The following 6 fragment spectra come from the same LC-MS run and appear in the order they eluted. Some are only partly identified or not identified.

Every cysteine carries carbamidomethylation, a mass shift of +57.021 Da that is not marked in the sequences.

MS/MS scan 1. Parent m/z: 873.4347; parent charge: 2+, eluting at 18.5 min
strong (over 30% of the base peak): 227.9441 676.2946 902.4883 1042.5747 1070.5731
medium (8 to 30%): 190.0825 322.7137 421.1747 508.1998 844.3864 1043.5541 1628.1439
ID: RPPAQPSPAPAPASSGSGGG [good]
Molecular formula: C73H116N24O26 | Monoisotopic mass: 1744.8493 Da | Backbone bonds with an ion: 5 of 19 | Precursor neutral mass: 1744.855 Da
Matched peaks:
y3: 190.0825
y6: 421.1747
y7: 508.1998
y9: 676.2946
y11: 844.3864
b9: 902.4883
b11: 1070.5731

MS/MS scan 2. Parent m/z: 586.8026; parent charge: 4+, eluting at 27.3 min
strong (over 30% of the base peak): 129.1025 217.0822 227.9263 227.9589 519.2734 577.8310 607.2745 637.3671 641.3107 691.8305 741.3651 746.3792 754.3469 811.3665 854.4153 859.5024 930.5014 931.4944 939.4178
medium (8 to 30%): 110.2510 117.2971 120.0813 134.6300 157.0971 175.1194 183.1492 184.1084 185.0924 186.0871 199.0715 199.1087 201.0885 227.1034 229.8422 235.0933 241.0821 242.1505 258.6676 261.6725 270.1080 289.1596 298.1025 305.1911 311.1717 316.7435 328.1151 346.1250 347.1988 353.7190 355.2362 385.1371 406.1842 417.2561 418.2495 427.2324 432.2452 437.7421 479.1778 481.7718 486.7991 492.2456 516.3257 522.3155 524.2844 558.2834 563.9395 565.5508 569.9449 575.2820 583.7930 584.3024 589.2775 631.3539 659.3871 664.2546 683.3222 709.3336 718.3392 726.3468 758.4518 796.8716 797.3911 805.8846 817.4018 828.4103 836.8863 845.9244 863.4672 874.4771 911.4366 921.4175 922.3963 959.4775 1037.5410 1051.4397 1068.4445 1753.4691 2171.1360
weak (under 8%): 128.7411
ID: SPNKPLPEVTDEYKN(deam)DVKNR [firm]
Molecular formula: C101H162N28O36 | Monoisotopic mass: 2343.1707 Da | Backbone bonds with an ion: 17 of 19 | Precursor neutral mass: 2343.181 Da
Matched peaks:
a2: 157.0971
y1: 175.1194
b2: 185.0924
y4²⁺: 258.6676
y2: 289.1596
internal TDE-H2O: 328.1151
internal TDE: 346.1250
y3: 417.2561
b4: 427.2324
y7²⁺: 437.7421
b9²⁺: 481.7718
y4: 516.3257
y8²⁺: 519.2734
b5: 524.2844
y14³⁺: 569.9449
y9-NH3²⁺: 575.2820
y9²⁺: 583.7930
y5: 631.3539
b6: 637.3671
y10²⁺: 641.3107
y11-NH3²⁺: 683.3222
y11²⁺: 691.8305
y12²⁺: 741.3651
y6: 746.3792
y13²⁺: 805.8846
y14²⁺: 854.4153
b8: 863.4672
y7: 874.4771
y16²⁺: 959.4775
y8: 1037.5410

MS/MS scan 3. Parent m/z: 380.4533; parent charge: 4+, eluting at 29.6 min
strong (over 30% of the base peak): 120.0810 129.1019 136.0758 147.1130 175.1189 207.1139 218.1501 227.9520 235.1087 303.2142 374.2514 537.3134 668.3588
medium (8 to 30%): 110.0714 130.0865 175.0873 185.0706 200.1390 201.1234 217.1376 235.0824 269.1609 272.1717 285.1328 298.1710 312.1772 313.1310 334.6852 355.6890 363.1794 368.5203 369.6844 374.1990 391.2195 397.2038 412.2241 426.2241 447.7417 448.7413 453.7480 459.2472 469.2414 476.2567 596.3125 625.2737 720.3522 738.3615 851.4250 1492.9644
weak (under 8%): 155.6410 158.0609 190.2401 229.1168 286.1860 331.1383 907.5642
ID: LD(-h2o)HKFDLMYAKR [fair]; LDHKFD(-h2o)LMYAKR [speculative]
The doubt is over which residue is modified.
Precursor neutral mass: 1517.784 Da
Matched peaks, assuming the first:
Imm-H: 110.0714
Imm-F: 120.0810
Imm-Y: 136.0758
y1: 175.1189
internal AK: 200.1390
internal DL-CO: 201.1234
internal YA-CO: 207.1139
internal DL: 229.1168
internal D(-h2o)H: 235.0824
internal YA: 235.1087
y4²⁺: 269.1609
y2-NH3: 286.1860
y2: 303.2142
y5²⁺: 334.6852
internal D(-h2o)HK: 363.1794
b6²⁺: 369.6844
y3: 374.2514
y6²⁺: 391.2195
b7²⁺: 426.2241
y7²⁺: 448.7413
y11³⁺: 469.2414
b4: 476.2567
y4: 537.3134
y5: 668.3588
b6-H2O: 720.3522
b6: 738.3615
b7: 851.4250

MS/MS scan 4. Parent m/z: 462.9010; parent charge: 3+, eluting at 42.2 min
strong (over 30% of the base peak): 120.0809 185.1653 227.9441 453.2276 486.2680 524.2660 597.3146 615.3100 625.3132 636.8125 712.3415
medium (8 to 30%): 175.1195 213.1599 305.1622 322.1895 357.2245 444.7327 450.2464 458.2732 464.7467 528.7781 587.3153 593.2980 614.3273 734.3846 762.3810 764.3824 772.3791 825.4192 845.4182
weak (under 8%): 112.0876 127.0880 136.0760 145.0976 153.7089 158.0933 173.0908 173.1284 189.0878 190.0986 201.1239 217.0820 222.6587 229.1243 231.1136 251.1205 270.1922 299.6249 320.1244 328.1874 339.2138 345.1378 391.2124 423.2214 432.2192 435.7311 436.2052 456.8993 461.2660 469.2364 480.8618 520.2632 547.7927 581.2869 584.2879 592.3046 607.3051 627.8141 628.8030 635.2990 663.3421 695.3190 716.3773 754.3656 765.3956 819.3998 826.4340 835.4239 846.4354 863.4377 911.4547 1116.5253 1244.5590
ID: RISEQ(deam)FTAMFR [good]
Molecular formula: C61H95N17O18S | Monoisotopic mass: 1385.6762 Da | Backbone bonds with an ion: 9 of 10 | Precursor neutral mass: 1385.681 Da
Matched peaks:
Imm-R-NH3: 112.0876
Imm-F: 120.0809
b2-NH3²⁺: 127.0880
internal TA-CO: 145.0976
y1-NH3: 158.0933
internal TA: 173.0908
internal IS-CO: 173.1284
y1: 175.1195
internal SE-CO: 189.0878
internal IS: 201.1239
internal SE: 217.0820
b2: 270.1922
y2-NH3: 305.1622
y2: 322.1895
b3-H2O: 339.2138
b3: 357.2245
b7²⁺: 432.2192
y3-NH3: 436.2052
y3: 453.2276
prec-H2O³⁺: 456.8993
a4: 458.2732
b4-NH3: 469.2364
b4: 486.2680
y4: 524.2660
a5: 587.3153
y5-H2O: 607.3051
b5: 615.3100
y5: 625.3132
a6: 734.3846
y6-H2O: 754.3656
b6: 762.3810
y6: 772.3791
b7-H2O: 845.4182
b7: 863.4377

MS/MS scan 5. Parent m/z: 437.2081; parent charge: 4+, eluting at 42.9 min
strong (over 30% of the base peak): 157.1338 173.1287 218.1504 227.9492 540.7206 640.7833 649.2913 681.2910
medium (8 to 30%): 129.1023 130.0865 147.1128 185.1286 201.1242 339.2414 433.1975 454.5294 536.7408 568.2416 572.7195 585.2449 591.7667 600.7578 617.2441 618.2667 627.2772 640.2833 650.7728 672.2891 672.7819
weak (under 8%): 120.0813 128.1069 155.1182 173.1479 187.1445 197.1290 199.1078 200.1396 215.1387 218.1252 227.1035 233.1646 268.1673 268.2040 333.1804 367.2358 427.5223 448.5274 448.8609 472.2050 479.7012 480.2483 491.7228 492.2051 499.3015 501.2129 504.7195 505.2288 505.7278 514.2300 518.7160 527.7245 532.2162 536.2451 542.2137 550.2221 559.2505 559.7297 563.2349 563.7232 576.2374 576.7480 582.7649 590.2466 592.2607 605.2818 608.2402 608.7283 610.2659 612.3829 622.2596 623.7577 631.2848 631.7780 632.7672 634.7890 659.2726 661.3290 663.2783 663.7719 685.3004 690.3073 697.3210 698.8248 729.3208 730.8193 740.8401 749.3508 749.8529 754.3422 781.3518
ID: ALTVPELTQQM(ox)FDAK, carrying a calcium ion in place of two protons (+37.947 Da) at an undetermined site [good]
Precursor neutral mass: 1744.803 Da
Matched peaks:
Imm-F: 120.0813
y1-H2O: 129.1023
y1-NH3: 130.0865
y1: 147.1128
a2: 157.1338
b2: 185.1286
y2-H2O: 200.1396
y2-NH3: 201.1242
y2: 218.1504
b3-H2O: 268.1673
y3: 333.1804
b4-H2O: 367.2358
y7-H2O²⁺: 433.1975
y4: 480.2483
y5-NH3: 610.2659
y10-H2O²⁺: 623.7577
y5: 627.2772
b6-H2O: 631.2848
y10²⁺: 632.7672
b6: 649.2913
y11-H2O²⁺: 672.2891
y11-NH3²⁺: 672.7819
y11²⁺: 681.2910
y12-CH4SO²⁺: 698.8248
y12²⁺: 730.8193
y13-CH4SO²⁺: 749.3508
y13-CH4SO²⁺ isotope: 749.8529
y13²⁺: 781.3518

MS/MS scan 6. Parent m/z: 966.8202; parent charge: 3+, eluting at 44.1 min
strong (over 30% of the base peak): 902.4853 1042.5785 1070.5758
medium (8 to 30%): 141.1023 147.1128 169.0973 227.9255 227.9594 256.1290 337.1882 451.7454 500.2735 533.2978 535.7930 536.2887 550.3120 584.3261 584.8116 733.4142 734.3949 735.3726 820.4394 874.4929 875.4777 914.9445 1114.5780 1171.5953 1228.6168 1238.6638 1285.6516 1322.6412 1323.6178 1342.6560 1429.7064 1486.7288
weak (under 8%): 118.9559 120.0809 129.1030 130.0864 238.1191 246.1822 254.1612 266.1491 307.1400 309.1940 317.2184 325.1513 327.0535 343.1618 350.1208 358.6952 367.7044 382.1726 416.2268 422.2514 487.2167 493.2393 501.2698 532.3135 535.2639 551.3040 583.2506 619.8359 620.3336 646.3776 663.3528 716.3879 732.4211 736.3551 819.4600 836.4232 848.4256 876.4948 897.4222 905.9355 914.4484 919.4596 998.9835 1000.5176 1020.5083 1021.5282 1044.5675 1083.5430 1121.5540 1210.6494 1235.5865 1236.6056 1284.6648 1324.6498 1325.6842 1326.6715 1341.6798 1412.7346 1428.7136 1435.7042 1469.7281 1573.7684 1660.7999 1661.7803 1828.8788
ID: RPPAQPSPAPAPASSGSGGGGFFSSLSQ(deam)AVK [good]
Molecular formula: C127H196N36O42 | Monoisotopic mass: 2897.4308 Da | Backbone bonds with an ion: 25 of 30 | Precursor neutral mass: 2897.439 Da
Matched peaks:
Imm-F: 120.0809
y1-H2O: 129.1030
y1-NH3: 130.0864
internal PA-CO: 141.1023
y1: 147.1128
internal PA: 169.0973
internal SPA-H2O: 238.1191
y2: 246.1822
b2: 254.1612
internal SPA: 256.1290
internal PPA: 266.1491
y3: 317.2184
internal PAPA: 337.1882
internal PASS: 343.1618
b7-H2O²⁺: 358.6952
b7²⁺: 367.7044
b8²⁺: 416.2268
b4: 422.2514
b9²⁺: 451.7454
internal PASSGS: 487.2167
b10²⁺: 500.2735
y5: 533.2978
b11²⁺: 535.7930
b5: 550.3120
b12²⁺: 584.3261
b13²⁺: 619.8359
b13²⁺ isotope: 620.3336
y6: 646.3776
b14²⁺: 663.3528
b7-H2O: 716.3879
y7: 733.4142
b7: 734.3949
b16²⁺: 735.3726
y8: 820.4394
a9: 874.4929
b9: 902.4853
y20-H2O²⁺: 905.9355
y20²⁺: 914.9445
y22²⁺: 998.9835
a11: 1042.5785
b11: 1070.5758
b24²⁺: 1083.5430
y10: 1114.5780
y11: 1171.5953
y12: 1228.6168
b13: 1238.6638
y13: 1285.6516
y14-H2O: 1324.6498
b14: 1325.6842
y14: 1342.6560
b15: 1412.7346
y15: 1429.7064
b16: 1469.7281
y16: 1486.7288
y17: 1573.7684
y18: 1660.7999
y20: 1828.8788

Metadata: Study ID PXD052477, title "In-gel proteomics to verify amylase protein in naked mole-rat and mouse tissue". Species in the dataset: Mus musculus and Heterocephalus glaber. The study asks how naked mole-rat hearts handle glycogen under anoxia and whether amylase protein is present in naked mole-rat and mouse organs. Heart, liver and brain homogenates from both species were separated by SDS-PAGE, and bands in the expected amylase size ranges were excised and analysed by proteomics to verify amylase. The sample: extract: in-gel tryptic digest. The protease used was trypsin. Mass spectrometer Orbitrap Exploris 480, fragmentation HCD.